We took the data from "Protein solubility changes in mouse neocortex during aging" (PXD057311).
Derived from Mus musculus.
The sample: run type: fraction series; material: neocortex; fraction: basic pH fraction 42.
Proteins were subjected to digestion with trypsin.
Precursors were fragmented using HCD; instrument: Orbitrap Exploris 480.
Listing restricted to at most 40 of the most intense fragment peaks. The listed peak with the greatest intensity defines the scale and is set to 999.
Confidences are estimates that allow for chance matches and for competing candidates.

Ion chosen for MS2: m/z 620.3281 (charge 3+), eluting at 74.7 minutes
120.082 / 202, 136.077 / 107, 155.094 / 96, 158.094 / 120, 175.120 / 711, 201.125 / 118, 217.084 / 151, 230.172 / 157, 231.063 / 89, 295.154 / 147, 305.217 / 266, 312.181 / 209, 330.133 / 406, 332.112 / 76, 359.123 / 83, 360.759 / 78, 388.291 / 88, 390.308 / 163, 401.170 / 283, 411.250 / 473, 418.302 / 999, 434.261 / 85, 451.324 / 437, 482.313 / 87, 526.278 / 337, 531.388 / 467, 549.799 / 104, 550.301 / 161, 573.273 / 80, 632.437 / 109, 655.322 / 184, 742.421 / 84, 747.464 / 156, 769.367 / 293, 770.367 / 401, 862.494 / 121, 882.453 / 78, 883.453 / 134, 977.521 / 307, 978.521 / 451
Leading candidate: (tmtpro)-LLTDDDLNEDVHR (confidence 99%)
Precursor error: +12.4 ppm | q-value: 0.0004 | Protein match: Cytochrome P450 7B1 (Cyp7b1, Q60991) | Location: 126-138
Assigned peaks: b1 at 418.302, y1 at 175.120, y3 at 411.250, b2 at 531.388, y4 at 526.278, b6 at 977.521, y6 at 769.367, whole tag at 305.217, y2 at 312.181, y5 at 655.322, a1 at 390.308, b4 at 747.464, int(TD) at 217.084, y2-NH3 at 295.154, b5 at 862.494, y1-NH3 at 158.094, b3 at 632.437, int(DD) at 231.063, int(NED) at 359.123, y7 at 882.453, int(TDD) at 332.112